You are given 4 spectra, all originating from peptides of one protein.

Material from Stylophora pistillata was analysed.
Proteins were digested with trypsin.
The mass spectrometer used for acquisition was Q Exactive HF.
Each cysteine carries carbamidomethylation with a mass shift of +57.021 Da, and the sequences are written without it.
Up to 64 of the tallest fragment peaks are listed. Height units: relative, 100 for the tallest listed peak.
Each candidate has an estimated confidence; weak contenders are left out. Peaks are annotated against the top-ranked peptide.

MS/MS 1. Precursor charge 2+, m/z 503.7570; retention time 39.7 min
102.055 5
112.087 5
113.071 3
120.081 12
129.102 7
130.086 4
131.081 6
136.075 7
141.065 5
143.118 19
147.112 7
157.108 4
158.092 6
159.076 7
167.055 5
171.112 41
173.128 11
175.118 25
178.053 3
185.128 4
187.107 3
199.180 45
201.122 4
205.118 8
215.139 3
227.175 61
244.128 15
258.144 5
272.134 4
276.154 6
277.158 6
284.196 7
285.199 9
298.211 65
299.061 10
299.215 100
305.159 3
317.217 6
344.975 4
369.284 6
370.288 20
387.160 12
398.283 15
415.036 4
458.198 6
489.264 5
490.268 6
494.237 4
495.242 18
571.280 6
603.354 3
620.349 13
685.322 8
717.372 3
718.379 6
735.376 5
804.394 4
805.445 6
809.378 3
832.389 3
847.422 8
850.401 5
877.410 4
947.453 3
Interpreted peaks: 175.118 y1, 620.349 y5, 735.376 y6, 850.401 y7, 272.134 b2, 387.160 b3, 458.198 b4, 571.280 b5, 685.322 b6, 832.389 b7, 157.108 y1-H2O, 158.092 y1-NH3, 305.159 y2-NH3, 804.394 a7, 495.242 precursor-NH3(2+), 112.087 imm. R-NH3, 120.081 imm. F
Leading candidate: RDDALNFR
Match probability: 99%

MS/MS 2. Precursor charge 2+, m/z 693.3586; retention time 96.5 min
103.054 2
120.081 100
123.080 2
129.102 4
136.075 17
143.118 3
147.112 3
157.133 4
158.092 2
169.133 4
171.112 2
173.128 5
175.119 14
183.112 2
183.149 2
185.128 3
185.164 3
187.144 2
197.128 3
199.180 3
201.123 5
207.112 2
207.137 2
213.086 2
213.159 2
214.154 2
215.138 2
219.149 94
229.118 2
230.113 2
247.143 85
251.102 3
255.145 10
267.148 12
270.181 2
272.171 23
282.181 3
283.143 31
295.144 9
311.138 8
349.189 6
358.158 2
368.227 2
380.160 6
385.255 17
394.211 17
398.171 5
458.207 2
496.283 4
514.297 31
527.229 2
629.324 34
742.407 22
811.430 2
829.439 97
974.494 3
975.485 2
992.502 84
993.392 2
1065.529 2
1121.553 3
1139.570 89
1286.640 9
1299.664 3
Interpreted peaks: 175.119 y1, 272.171 y2, 385.255 y3, 514.297 y4, 629.324 y5, 742.407 y6, 829.439 y7, 992.502 y8, 1139.570 y9, 1286.640 y10, 247.143 b2, 394.211 b3, 158.092 y1-NH3, 255.145 y2-NH3, 368.227 y3-NH3, 496.283 y4-H2O, 811.430 y7-H2O, 974.494 y8-H2O, 975.485 y8-NH3, 1121.553 y9-H2O, 219.149 a2, 173.128 int(SI-CO), 183.112 int(SI-H2O), 201.123 int(SI), 229.118 int(ID), 251.102 int(YS), 267.148 int(FF-CO), 283.143 int(FY-CO), 295.144 int(FF), 311.138 int(FY), 358.158 int(IDE), 380.160 int(FYS-H2O), 398.171 int(FYS), 458.207 int(FFY), 120.081 imm. F, 136.075 imm. Y
Leading candidate: VFFYSIDELPR
Match probability: 99%

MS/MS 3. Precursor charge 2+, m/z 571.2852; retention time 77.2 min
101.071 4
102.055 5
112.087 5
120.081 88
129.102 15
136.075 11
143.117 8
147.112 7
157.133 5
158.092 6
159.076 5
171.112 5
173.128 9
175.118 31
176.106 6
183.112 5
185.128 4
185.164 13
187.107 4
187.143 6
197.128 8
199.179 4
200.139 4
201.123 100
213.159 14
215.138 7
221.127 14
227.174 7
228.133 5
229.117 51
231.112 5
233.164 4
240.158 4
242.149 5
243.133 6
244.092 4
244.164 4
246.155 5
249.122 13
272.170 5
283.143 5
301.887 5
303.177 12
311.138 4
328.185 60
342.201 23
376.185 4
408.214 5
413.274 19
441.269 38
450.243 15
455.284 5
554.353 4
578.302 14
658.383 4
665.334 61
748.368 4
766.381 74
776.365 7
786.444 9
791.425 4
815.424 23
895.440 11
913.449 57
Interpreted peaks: 175.118 y1, 246.155 y2, 303.177 y3, 450.243 y4, 578.302 y5, 665.334 y6, 766.381 y7, 913.449 y8, 229.117 b2, 376.185 b3, 158.092 y1-NH3, 748.368 y7-H2O, 895.440 y8-H2O, 201.123 a2, 221.127 int(FT-CO), 231.112 int(FT-H2O), 249.122 int(FT), 101.071 imm. Q, 112.087 imm. R-NH3, 120.081 imm. F
Leading candidate: DLFTSQFGAR
Match probability: 99%

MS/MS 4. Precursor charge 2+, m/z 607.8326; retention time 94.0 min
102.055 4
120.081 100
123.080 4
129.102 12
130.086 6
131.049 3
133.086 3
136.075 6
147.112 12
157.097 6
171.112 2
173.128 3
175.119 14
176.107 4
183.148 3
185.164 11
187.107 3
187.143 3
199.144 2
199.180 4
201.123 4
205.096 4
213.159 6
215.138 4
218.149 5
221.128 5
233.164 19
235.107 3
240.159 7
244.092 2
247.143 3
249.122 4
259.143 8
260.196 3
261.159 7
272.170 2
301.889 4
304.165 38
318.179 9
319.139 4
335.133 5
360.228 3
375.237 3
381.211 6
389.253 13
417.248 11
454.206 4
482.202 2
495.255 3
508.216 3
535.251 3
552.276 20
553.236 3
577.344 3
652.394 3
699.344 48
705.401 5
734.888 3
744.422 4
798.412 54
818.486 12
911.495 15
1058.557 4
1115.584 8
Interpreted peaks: 147.112 y1, 218.149 y2, 381.211 y3, 495.255 y4, 552.276 y5, 699.344 y6, 798.412 y7, 911.495 y8, 1058.557 y9, 1115.584 y10, 157.097 b2, 304.165 b3, 417.248 b4, 130.086 y1-NH3, 201.123 y2-NH3, 535.251 y5-NH3, 129.102 a2, 389.253 a4, 185.164 int(IV-CO), 205.096 int(GF), 213.159 int(IV), 233.164 int(FI-CO), 235.107 int(YA), 247.143 int(VF), 261.159 int(FI), 318.179 int(GFI), 319.139 int(FGN), 335.133 int(GNY), 360.228 int(FIV), 482.202 int(FGNY), 120.081 imm. F, 136.075 imm. Y
Leading candidate: VGFIVFGNYAK
Match probability: 99%

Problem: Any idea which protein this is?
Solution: Collagen alpha-4(VI) chain (Col6a4, A0A2B4RH85).